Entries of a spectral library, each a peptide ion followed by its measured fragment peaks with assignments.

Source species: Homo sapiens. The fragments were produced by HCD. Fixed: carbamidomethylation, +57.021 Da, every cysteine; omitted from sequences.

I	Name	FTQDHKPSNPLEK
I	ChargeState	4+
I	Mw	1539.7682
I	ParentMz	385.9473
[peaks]
- 110.07 (0.06) immonium H
- 119.08 (0.06)
- 120.08 (1.00) immonium F
- 129.10 (0.33) y1-H2O+
- 130.09 (0.21) y1-NH3+
- 147.11 (0.23) y1+
- 155.08 (0.08)
- 157.10 (0.07) PS-CO internal
- 176.11 (0.20)
- 183.15 (0.16) PL-CO internal
- 185.09 (0.06) PS internal
- 211.14 (0.14) PL internal
- 221.13 (0.15) a2+
- 222.12 (0.05)
- 230.11 (0.05) TQ internal
- 240.13 (0.11)
- 243.65 (0.27) y4++
- 249.12 (0.05) b2+
- 253.09 (0.09) DH internal
- 258.14 (0.27) y2-H2O+
- 266.16 (0.04) HK internal
- 276.15 (0.18) y2+
- 340.19 (0.12) PLE internal
- 343.16 (0.06)
- 358.20 (0.05)
- 360.22 (0.06)
- 365.18 (0.05)
- 389.24 (0.18) y3+
- 437.20 (0.05)
- 461.21 (0.05)
- 462.22 (0.05) b8-H2O++
- 469.71 (0.06)
- 486.29 (0.39) y4+
- 489.27 (0.11)
- 496.23 (0.05)
- 505.23 (0.04)
- 505.73 (0.04)
- 588.33 (0.21)
- 675.37 (0.32)
- 784.42 (0.13) y7+
Assignment confidence: near certain